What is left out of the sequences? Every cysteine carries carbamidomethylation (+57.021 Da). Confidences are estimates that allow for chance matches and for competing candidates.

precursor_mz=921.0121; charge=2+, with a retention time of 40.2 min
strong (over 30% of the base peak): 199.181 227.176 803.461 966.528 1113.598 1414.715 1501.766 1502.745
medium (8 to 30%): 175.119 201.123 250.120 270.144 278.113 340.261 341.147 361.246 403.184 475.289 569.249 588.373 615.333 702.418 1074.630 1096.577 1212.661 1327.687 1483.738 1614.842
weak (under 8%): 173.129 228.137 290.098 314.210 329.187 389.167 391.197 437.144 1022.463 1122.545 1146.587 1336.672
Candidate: LLLSSDVFYTNLNTLK 99%
Mods: none
Molecular formula: C85H137N19O26
Error: +6.2 ppm
Explained intensity: 80%
Cleavages seen: 12 of 15
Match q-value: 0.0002
Annotation: y3 at 361.246; y4 at 475.289; y5 at 588.373; y6 at 702.418; y7 at 803.461; y8 at 966.528; y9 at 1113.598; y10 at 1212.661; y11 at 1327.687; y12 at 1414.715; y13 at 1501.766; y14 at 1614.842; b2 at 227.176; b3 at 340.261; y9-NH3 at 1096.577; y13-H2O at 1483.738; a2 at 199.181; internal-LS-CO at 173.129; internal-LS at 201.123; internal-NL at 228.137; internal-SSD at 290.098; internal-LLS at 314.210; internal-SSDV at 389.167; internal-LSSD at 403.184

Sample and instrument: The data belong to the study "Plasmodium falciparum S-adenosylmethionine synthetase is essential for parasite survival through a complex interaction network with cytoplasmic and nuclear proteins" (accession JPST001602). Recorded for this sample: organism: Plasmodium falciparum; strain: NF54; extract: streptavidin pull-down of biotinylated proteins; method: nanoLC-MS/MS Orbitrap Exploris 480 DDA positive mode. Protease for the digest: trypsin. Fragmented by HCD.